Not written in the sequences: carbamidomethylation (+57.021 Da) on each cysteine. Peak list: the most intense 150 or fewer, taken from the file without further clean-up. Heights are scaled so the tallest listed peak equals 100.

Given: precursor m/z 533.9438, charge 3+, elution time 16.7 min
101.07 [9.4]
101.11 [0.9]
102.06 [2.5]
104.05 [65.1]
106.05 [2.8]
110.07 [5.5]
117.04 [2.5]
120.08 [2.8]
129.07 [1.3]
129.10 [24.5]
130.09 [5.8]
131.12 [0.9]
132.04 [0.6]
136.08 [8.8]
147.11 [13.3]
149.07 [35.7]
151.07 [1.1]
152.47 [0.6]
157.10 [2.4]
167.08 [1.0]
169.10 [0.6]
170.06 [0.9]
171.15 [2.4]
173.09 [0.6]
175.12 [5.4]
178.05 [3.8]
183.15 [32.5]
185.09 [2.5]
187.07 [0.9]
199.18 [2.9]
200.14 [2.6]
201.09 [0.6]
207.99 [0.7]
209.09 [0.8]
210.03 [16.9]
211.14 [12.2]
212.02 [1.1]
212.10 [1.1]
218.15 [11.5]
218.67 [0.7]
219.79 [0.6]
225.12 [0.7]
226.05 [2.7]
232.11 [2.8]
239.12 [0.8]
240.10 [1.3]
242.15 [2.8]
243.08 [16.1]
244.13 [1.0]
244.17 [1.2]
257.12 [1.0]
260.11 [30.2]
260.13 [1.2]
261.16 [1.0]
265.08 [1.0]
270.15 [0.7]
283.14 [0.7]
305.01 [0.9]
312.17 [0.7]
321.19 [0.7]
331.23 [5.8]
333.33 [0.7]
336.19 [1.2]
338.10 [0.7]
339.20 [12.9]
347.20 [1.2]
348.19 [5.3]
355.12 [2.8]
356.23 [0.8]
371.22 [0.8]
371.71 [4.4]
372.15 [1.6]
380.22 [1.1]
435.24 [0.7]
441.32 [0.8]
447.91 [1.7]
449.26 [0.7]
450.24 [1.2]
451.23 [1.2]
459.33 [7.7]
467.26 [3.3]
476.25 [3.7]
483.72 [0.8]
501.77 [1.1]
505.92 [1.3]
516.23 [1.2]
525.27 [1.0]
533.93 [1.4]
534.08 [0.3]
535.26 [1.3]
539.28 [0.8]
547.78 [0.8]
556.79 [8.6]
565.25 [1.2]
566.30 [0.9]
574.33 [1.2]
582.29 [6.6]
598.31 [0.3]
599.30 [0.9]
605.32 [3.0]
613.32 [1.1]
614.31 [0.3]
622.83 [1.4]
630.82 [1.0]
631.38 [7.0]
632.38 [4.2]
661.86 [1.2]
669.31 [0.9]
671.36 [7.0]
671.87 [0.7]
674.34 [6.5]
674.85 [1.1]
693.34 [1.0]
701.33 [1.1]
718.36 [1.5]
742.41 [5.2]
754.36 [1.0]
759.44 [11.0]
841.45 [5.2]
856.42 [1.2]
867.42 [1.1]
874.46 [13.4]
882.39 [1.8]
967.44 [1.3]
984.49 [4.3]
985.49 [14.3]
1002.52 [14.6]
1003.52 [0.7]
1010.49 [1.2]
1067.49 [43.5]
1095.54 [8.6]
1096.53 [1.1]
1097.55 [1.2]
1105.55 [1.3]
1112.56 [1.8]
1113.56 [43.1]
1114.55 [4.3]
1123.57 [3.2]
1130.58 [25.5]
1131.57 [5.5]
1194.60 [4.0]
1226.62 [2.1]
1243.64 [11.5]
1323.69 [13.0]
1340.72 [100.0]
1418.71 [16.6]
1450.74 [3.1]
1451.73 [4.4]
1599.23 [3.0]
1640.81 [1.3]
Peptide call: MQPIQQDQGDKLAK (confidence 0.99)
Formula: C67H114N20O23S; Intensity explained: 63%; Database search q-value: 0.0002; Observed mass: 1598.810 Da; Stretches of unproven order: M1-Q2, P3-I4, G9-D10
Peak annotations:
147.11  y1 +K
218.15  y2 +A
331.23  y3 +L
459.33  y4 +K
631.38  y6 +GD
759.44  y7 +Q
380.22  y7^2+
874.46  y8 +D
1002.52  y9 +Q
501.77  y9^2+
1130.58  y10 +Q
1340.72  y12 +PI
260.11  b2 +MQ
129.10  y1-H2O
130.09  y1-NH3
200.14  y2-H2O
441.32  y4-H2O
742.41  y7-NH3
371.22  y7-H2O^2+
371.71  y7-NH3^2+
985.49  y9-NH3
1113.56  y10-NH3
556.79  y10-H2O^2+
613.32  y11-H2O^2+
1323.69  y12-NH3
661.86  y12-H2O^2+
243.08  b2-NH3
718.36  b13-H2O^2+
232.11  a2
183.15  internal-PI-CO
211.14  internal-PI
242.15  internal-IQ
244.13  internal-DK
257.12  internal-QQ
339.20  internal-QPI
372.15  internal-QQD
467.26  internal-QPIQ
582.29  internal-PIQQD
101.07  immonium Q
101.11  immonium K
104.05  immonium M
1003.52  y9 iso1

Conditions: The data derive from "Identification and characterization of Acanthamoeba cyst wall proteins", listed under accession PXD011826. Species of origin: Acanthamoeba castellanii str. Neff. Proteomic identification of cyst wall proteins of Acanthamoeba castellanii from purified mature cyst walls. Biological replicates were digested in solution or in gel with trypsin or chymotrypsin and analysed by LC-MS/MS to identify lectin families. Sample conditions: strain: Neff; material: purified mature cyst walls. Cleaved with trypsin.